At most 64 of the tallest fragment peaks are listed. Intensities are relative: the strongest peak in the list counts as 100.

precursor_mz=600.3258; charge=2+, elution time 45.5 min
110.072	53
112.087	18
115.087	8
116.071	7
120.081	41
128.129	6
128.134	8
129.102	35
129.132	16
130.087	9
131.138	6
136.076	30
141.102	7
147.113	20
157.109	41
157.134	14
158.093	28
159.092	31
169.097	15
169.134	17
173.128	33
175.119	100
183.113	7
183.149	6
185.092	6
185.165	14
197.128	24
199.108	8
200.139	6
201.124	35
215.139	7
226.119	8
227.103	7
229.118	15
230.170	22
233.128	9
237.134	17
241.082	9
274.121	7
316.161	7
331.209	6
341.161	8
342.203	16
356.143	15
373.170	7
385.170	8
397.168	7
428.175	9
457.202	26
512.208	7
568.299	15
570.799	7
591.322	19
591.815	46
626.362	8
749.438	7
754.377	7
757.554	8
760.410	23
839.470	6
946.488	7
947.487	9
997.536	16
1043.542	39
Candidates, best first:
- RPWGAWLSAR | high, 99%
Modifications: none | Molecular formula: C56H82N18O12 | Explained intensity: 38% | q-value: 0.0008 | Source protein: GTPase IMAP family member 1 (GIMAP1, Q8WWP7) | Residues: 254-263 | Organism: Homo sapiens | Observed mass: 1198.637 Da
Fragment assignments: 175.12 -> y1+ | 760.41 -> y7+ | 946.49 -> y8+ | 1043.54 -> y9+ | 568.30 -> b5+ | 754.38 -> b6+ | 157.11 -> y1-H2O+ | 158.09 -> y1-NH3+ | 316.16 -> y3-NH3+ | 237.13 -> b2-NH3+ | 591.32 -> p-H2O++ | 591.82 -> p-NH3++ | 341.16 -> int. PWG | 112.09 -> imm. R-NH3 | 159.09 -> imm. W | 947.49 -> y8+ 13C

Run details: Conditions of this sample: material: SDS-PAGE gel band of immunoprecipitate; treatment: immunoprecipitation with monoclonal antibody; extract: antibody pull-down, in-gel digest. Peptides were produced with trypsin as the protease. Ions fragmented via HCD.